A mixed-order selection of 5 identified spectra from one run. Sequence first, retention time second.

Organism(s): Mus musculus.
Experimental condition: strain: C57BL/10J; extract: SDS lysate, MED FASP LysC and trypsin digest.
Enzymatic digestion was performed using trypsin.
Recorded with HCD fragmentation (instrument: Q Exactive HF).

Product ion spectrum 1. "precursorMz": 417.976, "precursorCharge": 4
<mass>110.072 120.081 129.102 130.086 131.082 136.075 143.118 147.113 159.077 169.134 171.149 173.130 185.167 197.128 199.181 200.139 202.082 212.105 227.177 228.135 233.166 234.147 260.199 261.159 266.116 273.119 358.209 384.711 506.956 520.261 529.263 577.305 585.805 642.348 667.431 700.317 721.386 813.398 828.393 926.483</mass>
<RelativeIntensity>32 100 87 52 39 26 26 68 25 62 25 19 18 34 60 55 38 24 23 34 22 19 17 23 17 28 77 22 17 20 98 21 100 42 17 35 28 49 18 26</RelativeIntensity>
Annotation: 585.805 y_10²⁺, 120.081 Imm-F, 529.263 y_9²⁺, 129.102 y_1-H2O, 358.209 y_3, 147.113 y_1, 199.181 internal LL-CO, 200.139 internal NL-CO, 130.086 y_1-NH3, 642.348 y_11²⁺, 131.082 y_2²⁺, 202.082 internal SN, 228.135 internal NL, 110.072 Imm-H, 273.119 b_3, 159.077 b_2, 212.105 internal PN, 261.159 y_2, 227.177 internal LL, 520.261 y_9-H2O²⁺
Candidate peptides:
1) ASNLLLGFDRSHPNK, firm, 99%
Eluted at 54.9 min

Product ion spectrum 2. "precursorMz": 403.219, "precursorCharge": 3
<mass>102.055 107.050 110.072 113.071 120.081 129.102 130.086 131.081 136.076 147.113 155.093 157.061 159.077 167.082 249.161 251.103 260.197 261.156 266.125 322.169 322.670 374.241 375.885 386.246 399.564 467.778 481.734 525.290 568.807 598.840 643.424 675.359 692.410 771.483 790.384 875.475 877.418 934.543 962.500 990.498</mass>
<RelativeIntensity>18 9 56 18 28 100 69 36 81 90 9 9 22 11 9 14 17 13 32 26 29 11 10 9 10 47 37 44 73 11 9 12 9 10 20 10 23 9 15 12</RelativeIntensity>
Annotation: 129.102 y_1-H2O, 147.113 y_1, 136.076 Imm-Y, 568.807 y_9²⁺, 130.086 y_1-NH3, 467.778 y_7²⁺, 525.290 y_8²⁺, 131.081 a_2, 159.077 b_2, 260.197 y_2, 374.241 y_3, 771.483 y_6, 934.543 y_7, 643.424 y_5, 386.246 y_6²⁺
Candidate peptides:
1) ASDYQRLNLK, firm, 99%
Eluted at 36.7 min

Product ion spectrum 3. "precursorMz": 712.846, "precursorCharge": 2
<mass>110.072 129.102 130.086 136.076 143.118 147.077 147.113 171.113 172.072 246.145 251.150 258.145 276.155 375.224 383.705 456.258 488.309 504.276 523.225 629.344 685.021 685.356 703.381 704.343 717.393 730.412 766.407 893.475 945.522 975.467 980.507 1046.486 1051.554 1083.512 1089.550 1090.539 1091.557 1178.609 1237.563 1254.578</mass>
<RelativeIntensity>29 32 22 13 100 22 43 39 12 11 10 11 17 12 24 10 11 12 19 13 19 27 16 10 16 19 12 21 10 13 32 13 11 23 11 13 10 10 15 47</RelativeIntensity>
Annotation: 143.118 a_2, 1254.578 y_11, 147.113 y_1, 171.113 b_2, 129.102 y_1-H2O, 980.507 y_8, 1083.512 y_9, 130.086 y_1-NH3, 893.475 y_7, 730.412 y_6, 276.155 y_2, 1237.563 y_11-NH3, 136.076 Imm-Y, 375.224 y_3, 172.072 internal GN, 488.309 y_4, 258.145 y_2-H2O
Candidate peptides:
1) AVGNCSYNQLVEK, firm, 99%
Eluted at 52.7 min

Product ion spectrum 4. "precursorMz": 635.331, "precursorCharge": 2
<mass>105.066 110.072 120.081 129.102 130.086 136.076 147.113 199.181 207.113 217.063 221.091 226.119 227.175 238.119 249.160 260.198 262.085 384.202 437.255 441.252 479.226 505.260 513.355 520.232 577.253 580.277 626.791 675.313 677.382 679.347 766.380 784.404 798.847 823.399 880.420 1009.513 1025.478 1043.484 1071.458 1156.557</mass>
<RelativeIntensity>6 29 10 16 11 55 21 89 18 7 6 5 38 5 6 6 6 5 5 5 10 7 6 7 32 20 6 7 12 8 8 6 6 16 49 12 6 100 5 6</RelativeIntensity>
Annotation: 1043.484 y_11, 199.181 a_2, 136.076 Imm-Y, 880.420 y_10, 227.175 b_2, 147.113 y_1, 580.277 y_6, 129.102 y_1-H2O, 823.399 y_9, 130.086 y_1-NH3, 479.226 y_5, 679.347 y_7, 766.380 y_8, 1025.478 y_11-H2O, 221.091 internal YG, 1156.557 y_12
Candidate peptides:
1) IIYGGSVTGATCK, firm, 99%
Eluted at 50.4 min

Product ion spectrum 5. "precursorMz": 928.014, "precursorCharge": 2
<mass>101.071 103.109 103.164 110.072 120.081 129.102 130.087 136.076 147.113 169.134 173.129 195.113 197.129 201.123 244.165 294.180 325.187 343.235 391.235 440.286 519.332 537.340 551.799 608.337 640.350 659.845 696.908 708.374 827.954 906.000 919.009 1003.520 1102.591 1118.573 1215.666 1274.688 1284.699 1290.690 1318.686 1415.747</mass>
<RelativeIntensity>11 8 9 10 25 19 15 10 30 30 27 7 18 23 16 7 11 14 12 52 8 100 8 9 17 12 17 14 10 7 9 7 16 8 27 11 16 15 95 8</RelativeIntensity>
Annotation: 537.340 y_5, 1318.686 b_12, 440.286 y_4, 169.134 internal PV-CO, 147.113 y_1, 1215.666 b_11, 173.129 a_2, 120.081 Imm-F, 201.123 b_2, 129.102 y_1-H2O, 197.129 internal PV, 640.350 y_6, 696.908 y_13²⁺, 1102.591 b_10, 130.087 y_1-NH3, 1290.690 a_12, 708.374 b_13²⁺, 343.235 y_3, 659.845 b_12²⁺, 391.235 internal PPPV, 827.954 y_15²⁺, 919.009 precursor-H2O²⁺, 608.337 b_11²⁺, 1415.747 b_13, 551.799 b_10²⁺, 1003.520 b_9, 294.180 internal PPV, 195.113 internal PP
Candidate peptides:
1) TVFDEAIRAVLCPPPVK, firm, 99%
Eluted at 104.9 min